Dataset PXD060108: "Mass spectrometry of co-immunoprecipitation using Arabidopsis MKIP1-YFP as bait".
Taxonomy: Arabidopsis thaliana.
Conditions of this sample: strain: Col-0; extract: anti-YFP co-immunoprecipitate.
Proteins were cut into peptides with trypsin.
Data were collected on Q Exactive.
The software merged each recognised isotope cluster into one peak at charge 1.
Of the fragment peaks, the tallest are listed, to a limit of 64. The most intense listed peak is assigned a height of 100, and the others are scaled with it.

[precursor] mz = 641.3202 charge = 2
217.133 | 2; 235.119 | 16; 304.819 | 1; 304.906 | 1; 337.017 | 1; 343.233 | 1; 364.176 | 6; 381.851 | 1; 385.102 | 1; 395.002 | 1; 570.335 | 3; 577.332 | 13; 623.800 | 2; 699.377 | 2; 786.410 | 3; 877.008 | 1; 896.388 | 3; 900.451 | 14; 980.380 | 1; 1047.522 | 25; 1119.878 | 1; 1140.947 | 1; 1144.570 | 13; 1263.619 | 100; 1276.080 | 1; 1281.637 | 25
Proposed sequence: HPFNSEAPLNR (very strong)
Modifications: none | Error: -0.3 ppm | Explained intensity: 44% | Backbone bonds with an ion: 6 of 10 | Observed mass: 1280.626 Da
Peaks accounted for:
mz,ion
235.12,b2
364.18,b3-H2O
570.34,y5
699.38,y6
786.41,y7
900.45,y8
1047.52,y9
1144.57,y10
1281.64,prec